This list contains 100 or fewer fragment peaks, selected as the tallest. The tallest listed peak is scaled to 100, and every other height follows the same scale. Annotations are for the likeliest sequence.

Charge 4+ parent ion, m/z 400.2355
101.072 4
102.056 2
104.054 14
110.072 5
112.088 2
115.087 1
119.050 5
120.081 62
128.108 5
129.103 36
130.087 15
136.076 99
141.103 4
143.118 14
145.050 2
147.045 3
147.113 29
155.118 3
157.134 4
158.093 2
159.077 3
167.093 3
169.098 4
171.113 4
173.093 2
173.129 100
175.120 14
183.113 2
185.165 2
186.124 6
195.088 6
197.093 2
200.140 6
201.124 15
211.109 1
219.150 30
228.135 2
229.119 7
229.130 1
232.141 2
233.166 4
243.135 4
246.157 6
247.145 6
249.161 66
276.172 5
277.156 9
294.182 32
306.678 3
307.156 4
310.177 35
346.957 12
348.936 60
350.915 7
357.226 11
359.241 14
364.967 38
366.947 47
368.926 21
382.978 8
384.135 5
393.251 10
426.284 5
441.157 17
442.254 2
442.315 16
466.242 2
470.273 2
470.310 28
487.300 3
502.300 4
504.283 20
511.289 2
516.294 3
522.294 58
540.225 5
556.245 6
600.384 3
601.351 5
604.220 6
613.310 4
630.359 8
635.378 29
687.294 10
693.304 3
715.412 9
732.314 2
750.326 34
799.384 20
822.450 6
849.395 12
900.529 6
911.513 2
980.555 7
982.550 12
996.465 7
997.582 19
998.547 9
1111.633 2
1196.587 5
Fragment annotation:
m/z 470.310: b4
m/z 997.582: y8
m/z 442.315: a4
m/z 359.241: y3
m/z 175.120: y1
m/z 104.054: immonium M
m/z 357.226: b3
m/z 998.547: b8
m/z 715.412: y6
m/z 980.555: y8-NH3
m/z 246.157: y2
m/z 900.529: y7
m/z 601.351: b5
m/z 101.072: immonium Q
m/z 600.384: y5
m/z 487.300: y4
m/z 470.273: y4-NH3
m/z 1111.633: b9
m/z 112.088: immonium R-NH3
m/z 158.093: y1-NH3
m/z 229.130: y2-NH3
Ranking:
1) RVTIMPK(cam)DIQLAR, probability 40%
2) none of these, probability 60%

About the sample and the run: Sample species: Mus musculus. Protease used: trypsin. The experiment used Q Exactive HF as its mass spectrometer. These are deconvoluted peaks, so an ion of higher charge, the precursor included, can appear at its 1+ m/z.